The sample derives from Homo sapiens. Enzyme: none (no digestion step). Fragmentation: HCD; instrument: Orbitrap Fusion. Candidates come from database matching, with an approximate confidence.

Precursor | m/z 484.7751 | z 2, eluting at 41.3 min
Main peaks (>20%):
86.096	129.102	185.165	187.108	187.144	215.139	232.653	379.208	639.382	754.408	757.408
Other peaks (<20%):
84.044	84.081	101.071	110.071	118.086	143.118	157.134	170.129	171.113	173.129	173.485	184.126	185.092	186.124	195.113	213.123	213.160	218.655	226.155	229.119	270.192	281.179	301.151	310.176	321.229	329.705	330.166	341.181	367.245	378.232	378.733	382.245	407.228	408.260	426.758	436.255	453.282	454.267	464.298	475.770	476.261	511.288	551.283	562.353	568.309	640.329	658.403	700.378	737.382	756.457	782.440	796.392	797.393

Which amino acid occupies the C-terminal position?
Alanine [A].

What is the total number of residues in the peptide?
9 residues.

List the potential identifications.
1. TLDPKLNPA (99%)

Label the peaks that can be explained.
84.081 = imm. K-NH3 | 86.096 = imm. L/I | 187.108 = y2+ | 187.144 = a2+ | 215.139 = b2+ | 226.155 = internal PK | 229.119 = internal LD | 301.151 = y3+ | 330.166 = b3+ | 341.181 = internal DPK | 453.282 = internal PKLN | 454.267 = internal LDPK | 475.770 = precursor-H2O++ | 476.261 = precursor-NH3++ | 639.382 = y6+ | 737.382 = y7-NH3+ | 754.408 = y7+ | 782.440 = b7+

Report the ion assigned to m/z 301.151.
The ion y3+ gives the peak at m/z 301.151; it corresponds to the last 3 residues (NPA), charge 1+.

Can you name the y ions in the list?
y2, y3, y6 and y7.

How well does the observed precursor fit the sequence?
The theoretical m/z is 484.7742, which gives an error of +1.9 ppm.

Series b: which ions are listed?
b2, b3 and b7.